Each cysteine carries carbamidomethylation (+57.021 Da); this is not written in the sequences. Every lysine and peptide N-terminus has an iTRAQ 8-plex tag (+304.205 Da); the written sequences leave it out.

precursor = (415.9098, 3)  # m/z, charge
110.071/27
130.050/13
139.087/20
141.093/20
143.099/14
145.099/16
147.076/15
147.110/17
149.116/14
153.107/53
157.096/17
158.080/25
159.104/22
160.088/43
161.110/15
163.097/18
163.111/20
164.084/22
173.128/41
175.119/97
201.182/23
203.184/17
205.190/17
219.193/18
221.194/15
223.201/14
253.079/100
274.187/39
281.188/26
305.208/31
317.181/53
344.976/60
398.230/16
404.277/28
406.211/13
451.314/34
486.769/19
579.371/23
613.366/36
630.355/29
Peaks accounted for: no assignments
Best candidate: not identified
Measured neutral mass: 1244.708 Da

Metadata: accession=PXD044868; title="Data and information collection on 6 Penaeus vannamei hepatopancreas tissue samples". The sample was sourced from Penaeus vannamei. Recorded for this sample: material: hepatopancreas; treatment: white spot syndrome virus infection; time: 12 h post infection. Proteins were cut into peptides with trypsin. Run on Q Exactive HF.